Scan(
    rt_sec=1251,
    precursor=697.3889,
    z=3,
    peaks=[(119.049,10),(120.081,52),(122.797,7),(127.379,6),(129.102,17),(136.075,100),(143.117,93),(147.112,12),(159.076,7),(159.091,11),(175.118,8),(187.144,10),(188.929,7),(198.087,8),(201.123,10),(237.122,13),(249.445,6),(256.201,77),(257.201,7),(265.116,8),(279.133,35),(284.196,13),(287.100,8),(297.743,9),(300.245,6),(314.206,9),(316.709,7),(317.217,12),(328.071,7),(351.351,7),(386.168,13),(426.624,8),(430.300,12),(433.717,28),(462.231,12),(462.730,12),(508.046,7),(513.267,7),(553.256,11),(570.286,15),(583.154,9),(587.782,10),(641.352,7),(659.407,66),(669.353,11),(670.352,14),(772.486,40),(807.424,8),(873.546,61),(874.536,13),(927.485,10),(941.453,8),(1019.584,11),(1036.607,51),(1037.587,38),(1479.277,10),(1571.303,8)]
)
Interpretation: [+57.0215]-LINDGVNTGIYTITQLGLK
Reliability: moderate
Fragment assignments:
imm Y: 136.075
a1: 143.117
a2: 256.201
y6: 659.407
y8: 873.546
y9: 1036.607
y7: 772.486
y1-18: 129.102
b5: 570.286
internal-NDGV: 386.168
b2: 284.196
internal-YT-28: 237.122
y1: 147.112
y4: 430.300
y3: 317.217
b6: 669.353
b5-17: 553.256
y9-17: 1019.584
internal-YT: 265.116
internal-NDG: 287.100
b4: 513.267
internal-TG: 159.076

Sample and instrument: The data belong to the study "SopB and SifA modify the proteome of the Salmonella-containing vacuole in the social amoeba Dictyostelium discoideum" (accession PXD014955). Species listed for the study: Dictyostelium discoideum and Salmonella enterica subsp. enterica serovar Typhimurium str. 14028S. Experimental condition: fraction: gel slice 3. Peptides were produced with trypsin as the protease. Instrument = Q Exactive; fragmentation = HCD.